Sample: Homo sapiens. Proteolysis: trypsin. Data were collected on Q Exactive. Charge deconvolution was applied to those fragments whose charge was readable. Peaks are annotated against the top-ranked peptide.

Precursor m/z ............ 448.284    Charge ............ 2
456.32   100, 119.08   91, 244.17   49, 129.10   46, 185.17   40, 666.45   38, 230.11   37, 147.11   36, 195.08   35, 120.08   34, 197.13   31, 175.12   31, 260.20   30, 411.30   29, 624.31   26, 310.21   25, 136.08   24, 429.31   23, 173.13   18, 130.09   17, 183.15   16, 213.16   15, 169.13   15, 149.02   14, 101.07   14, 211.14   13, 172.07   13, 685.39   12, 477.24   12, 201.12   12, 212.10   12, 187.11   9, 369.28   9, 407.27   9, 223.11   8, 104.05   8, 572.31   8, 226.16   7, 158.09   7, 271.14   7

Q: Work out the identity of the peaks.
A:
- y1 +K, 147.11
- y2 +L, 260.20
- y4 +PV, 456.32
- y6 +PI, 666.45
- b2 +TQ, 230.11
- y1-H2O, 129.10
- y1-NH3, 130.09
- b2-H2O, 212.10
- internal IPV, 310.21
- internal PIPV, 407.27
- imm Q, 101.07

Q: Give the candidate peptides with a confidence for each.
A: TQPIPVLK [98%]

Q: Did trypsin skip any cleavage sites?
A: No missed sites.

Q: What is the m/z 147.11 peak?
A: m/z 147.11 = y1; the last residue (K), charge 1+.

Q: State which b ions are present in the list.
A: b2.